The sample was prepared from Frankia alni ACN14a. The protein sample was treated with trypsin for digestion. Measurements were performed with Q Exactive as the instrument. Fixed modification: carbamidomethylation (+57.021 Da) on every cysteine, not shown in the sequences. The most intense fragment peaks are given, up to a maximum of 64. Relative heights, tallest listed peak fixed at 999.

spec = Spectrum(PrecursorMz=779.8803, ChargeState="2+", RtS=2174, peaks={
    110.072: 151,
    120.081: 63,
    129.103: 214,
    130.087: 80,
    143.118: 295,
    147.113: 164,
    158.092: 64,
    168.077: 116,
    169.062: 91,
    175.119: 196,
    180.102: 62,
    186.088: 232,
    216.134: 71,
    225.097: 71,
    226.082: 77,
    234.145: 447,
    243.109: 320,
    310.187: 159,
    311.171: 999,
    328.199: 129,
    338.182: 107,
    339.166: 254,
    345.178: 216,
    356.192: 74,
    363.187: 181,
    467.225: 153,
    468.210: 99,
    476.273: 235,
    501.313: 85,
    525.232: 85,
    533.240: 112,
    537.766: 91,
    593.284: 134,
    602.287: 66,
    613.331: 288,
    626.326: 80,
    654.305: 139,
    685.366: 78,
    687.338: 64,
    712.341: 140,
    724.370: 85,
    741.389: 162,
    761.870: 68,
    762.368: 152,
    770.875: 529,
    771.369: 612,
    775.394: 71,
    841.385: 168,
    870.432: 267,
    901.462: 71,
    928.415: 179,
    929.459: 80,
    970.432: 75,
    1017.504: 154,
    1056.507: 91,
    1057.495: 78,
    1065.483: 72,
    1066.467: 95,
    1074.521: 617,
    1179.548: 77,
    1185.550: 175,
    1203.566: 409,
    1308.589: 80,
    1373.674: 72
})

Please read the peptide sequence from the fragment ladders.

The precursor's neutral mass is 1557.746 Da, given m/z 779.8803 and charge 2+.

Beginning at water plus a proton (19.018), read the y ions from the C-terminus:
y1 147.113: +128.095 = K
y2 234.145: +87.032 = S
y3 363.187: +129.042 = E
y4 476.273: +113.086 = L/I
y5 613.331: +137.058 = H
y6 741.389: +128.058 = Q
y7 870.432: +129.043 = E
y8 1017.504: +147.072 = F
y9 1074.521: +57.017 = G
y10 1203.566: +129.045 = E
y12 1373.674: +170.108 = a gap that may be A + V, or G + L/I (this step gives no order)
MH+ exceeds the last y ion by 185.08, corresponding to a gap that may be A + N, or G + Q (this step gives no order)

b series from the N-terminal end, starting value H+ (1.007):
b2 186.088: +185.081 = a gap that may be A + N, or G + Q (this step gives no order)
b3 243.109: +57.021 = G
b4 356.192: +113.083 = L/I

So far the sequence reads [gap 185.081]GLEGFEQHLESK, with masses in place of the unread parts. L = Leu or Ile.

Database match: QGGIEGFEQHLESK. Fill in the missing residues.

QG weighs 185.080, for the gap of 185.081.
Whole peptide: calculated 1557.742 Da, measured 1557.746.

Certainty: near certain
What each peak is:
| m/z | ion |
|---|---|
| 110.072 | immonium H |
| 120.081 | immonium F |
| 129.103 | y1-H2O |
| 130.087 | y1-NH3 |
| 147.113 | y1 |
| 158.092 | a2 |
| 168.077 | b2-H2O |
| 169.062 | b2-NH3 |
| 186.088 | b2 |
| 216.134 | y2-H2O |
| 225.097 | b3-H2O |
| 226.082 | b3-NH3 |
| 234.145 | y2 |
| 243.109 | b3 |
| 328.199 | a4 |
| 338.182 | b4-H2O |
| 339.166 | b4-NH3 |
| 345.178 | y3-H2O |
| 356.192 | b4 |
| 363.187 | y3 |
| 467.225 | b5-H2O |
| 468.210 | b5-NH3 |
| 476.273 | y4 |
| 525.232 | b6-NH3 |
| 533.240 | b10-H2O++ |
| 537.766 | y9++ |
| 593.284 | y10-H2O++ |
| 602.287 | y10++ |
| 613.331 | y5 |
| 654.305 | b12-H2O++ |
| 687.338 | y12++ |
| 724.370 | y6-NH3 |
| 741.389 | y6 |
| 770.875 | precursor-H2O++ |
| 771.369 | precursor-NH3++ |
| 870.432 | y7 |
| 928.415 | b9-H2O |
| 1017.504 | y8 |
| 1056.507 | y9-H2O |
| 1057.495 | y9-NH3 |
| 1065.483 | b10-H2O |
| 1066.467 | b10-NH3 |
| 1074.521 | y9 |
| 1179.548 | b11-NH3 |
| 1185.550 | y10-H2O |
| 1203.566 | y10 |
| 1308.589 | b12-NH3 |
| 1373.674 | y12 |